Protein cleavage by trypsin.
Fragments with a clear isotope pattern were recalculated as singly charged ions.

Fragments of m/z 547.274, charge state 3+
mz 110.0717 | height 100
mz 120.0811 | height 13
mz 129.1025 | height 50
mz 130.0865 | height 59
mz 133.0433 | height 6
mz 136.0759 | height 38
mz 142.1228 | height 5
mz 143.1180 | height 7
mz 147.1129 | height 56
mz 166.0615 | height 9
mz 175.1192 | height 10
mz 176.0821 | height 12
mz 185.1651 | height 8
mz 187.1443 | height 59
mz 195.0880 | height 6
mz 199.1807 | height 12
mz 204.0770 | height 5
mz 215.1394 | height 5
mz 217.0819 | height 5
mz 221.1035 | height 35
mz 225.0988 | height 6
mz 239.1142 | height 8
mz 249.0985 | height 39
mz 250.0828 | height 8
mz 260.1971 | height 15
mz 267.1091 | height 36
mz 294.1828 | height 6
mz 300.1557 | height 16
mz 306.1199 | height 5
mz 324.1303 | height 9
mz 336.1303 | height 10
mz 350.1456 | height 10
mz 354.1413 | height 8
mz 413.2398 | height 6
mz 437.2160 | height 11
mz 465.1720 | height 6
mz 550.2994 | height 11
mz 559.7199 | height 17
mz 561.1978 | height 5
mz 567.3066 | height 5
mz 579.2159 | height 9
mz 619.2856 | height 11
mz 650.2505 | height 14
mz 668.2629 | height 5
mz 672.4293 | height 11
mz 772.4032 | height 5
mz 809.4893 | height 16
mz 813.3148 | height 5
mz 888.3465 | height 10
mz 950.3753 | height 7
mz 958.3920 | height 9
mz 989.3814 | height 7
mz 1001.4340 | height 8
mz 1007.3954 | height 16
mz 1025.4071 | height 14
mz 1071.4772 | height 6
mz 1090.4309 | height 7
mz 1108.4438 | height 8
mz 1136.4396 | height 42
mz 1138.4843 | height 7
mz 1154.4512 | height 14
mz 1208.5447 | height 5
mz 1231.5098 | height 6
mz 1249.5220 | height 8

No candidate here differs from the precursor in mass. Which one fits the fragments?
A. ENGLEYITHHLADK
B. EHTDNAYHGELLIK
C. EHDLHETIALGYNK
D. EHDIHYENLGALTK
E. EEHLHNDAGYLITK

B, EHTDNAYHGELLIK. How many b and y ions match? 1 for A, 9 for B, 2 for C, 3 for D and 1 for E.

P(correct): 0.99
What each peak is:
| m/z | ion |
|---|---|
| 147.11 | y1 |
| 260.20 | y2 |
| 187.14 | y3²⁺ |
| 672.43 | y6 |
| 809.49 | y7 |
| 267.11 | b2 |
| 668.26 | b6 |
| 1025.41 | b9 |
| 1154.45 | b10 |
| 129.10 | y1-H2O |
| 130.09 | y1-NH3 |
| 249.10 | b2-H2O |
| 350.15 | b3-H2O |
| 465.17 | b4-H2O |
| 579.22 | b5-H2O |
| 650.25 | b6-H2O |
| 813.31 | b7-H2O |
| 950.38 | b8-H2O |
| 1007.40 | b9-H2O |
| 1136.44 | b10-H2O |
| 1249.52 | b11-H2O |
| 239.11 | a2 |
| 195.09 | int. HG |
| 217.08 | int. TD |
| 300.16 | int. GEL |
| 306.12 | int. HGE-H2O |
| 324.13 | int. HGE |
| 336.13 | int. HTD-H2O |
| 354.14 | int. HTD |
| 413.24 | int. GELL |
| 437.22 | int. HGEL |
| 110.07 | imm. H |
| 136.08 | imm. Y |